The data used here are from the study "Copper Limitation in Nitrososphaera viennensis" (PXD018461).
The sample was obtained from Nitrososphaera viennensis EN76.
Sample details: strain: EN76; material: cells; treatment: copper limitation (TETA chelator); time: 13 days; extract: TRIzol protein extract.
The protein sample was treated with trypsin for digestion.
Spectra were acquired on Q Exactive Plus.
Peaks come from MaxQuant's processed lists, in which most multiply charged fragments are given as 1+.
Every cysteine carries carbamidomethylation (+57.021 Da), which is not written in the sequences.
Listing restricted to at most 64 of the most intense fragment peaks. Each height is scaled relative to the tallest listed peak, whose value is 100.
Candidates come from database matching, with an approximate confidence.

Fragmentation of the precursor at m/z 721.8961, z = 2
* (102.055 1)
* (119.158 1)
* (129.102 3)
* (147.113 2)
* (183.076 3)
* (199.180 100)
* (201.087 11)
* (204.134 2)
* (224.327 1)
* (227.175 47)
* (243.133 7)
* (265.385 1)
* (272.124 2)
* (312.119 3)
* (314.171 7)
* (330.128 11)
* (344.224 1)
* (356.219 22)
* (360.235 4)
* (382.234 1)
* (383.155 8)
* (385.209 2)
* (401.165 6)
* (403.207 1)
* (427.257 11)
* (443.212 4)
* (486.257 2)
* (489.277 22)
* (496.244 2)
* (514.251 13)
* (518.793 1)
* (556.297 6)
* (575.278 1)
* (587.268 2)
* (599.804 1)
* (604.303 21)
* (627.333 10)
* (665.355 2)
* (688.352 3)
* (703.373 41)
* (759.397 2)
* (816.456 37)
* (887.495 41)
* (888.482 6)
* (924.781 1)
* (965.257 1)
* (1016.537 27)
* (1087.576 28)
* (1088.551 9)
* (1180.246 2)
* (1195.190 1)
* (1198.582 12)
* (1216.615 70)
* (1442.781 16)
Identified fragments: 147.113 (y1) | 360.235 (y3) | 489.277 (y4) | 604.303 (y5) | 703.373 (y6) | 816.456 (y7) | 887.495 (y8) | 1016.537 (y9) | 1087.576 (y10) | 1216.615 (y11) | 665.355 (y12^2) | 227.175 (b2) | 356.219 (b3) | 427.257 (b4) | 556.297 (b5) | 627.333 (b6) | 129.102 (y1-H2O) | 599.804 (y11-H2O^2) | 199.180 (a2) | 1442.781 (parent) | 183.076 (int. EA-H2O) | 201.087 (int. EA) | 243.133 (int. IE) | 272.124 (int. AEA) | 312.119 (int. EAE-H2O) | 314.171 (int. IEA) | 330.128 (int. EAE) | 385.209 (int. AEAI) | 401.165 (int. EAEA) | 443.212 (int. IEAE) | 102.055 (imm E)
Putative IDs:
#1 LIEAEAIVDEGRK, high
Modifications: none; Error: -0.0 ppm; Intensity explained: 88%; Bonds covered: 11 of 12; Measured neutral mass: 1441.778 Da; Residues the ladder does not order: G11-R12